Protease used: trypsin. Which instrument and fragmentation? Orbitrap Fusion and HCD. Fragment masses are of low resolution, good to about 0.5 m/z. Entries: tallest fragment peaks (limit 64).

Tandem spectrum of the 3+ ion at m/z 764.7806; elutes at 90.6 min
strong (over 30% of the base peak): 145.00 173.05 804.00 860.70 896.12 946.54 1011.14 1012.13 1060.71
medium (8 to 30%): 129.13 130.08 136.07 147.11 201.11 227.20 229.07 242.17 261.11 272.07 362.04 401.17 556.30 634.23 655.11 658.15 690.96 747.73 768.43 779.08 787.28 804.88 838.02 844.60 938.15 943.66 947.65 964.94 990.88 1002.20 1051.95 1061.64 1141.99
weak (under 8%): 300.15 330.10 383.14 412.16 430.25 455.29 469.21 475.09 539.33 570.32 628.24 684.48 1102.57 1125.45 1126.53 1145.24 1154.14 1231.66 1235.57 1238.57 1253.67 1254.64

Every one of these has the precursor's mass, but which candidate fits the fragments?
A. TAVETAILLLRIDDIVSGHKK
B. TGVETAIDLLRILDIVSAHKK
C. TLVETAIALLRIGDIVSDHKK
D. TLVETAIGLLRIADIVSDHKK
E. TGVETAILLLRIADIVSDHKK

Choice A (TAVETAILLLRIDDIVSGHKK).

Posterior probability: 0.99
Fragment ions: {"y1": 147.11, "y3": 412.16, "y4": 469.21, "y6": 655.11, "y7": 768.43, "y11^2": 634.23, "y12^2": 690.96, "y13^2": 747.73, "y14^2": 804.00, "y15^2": 860.70, "y16^2": 896.12, "y17^2": 946.54, "y18^2": 1011.14, "y19^2": 1060.71, "b2": 173.05, "b3": 272.07, "b4": 401.17, "b4^2": 201.11, "y1-H2O": 129.13, "y5-NH3": 539.33, "y18-H2O^2": 1002.20, "b4-H2O": 383.14, "a2": 145.00, "y5 or y10^2": 556.30}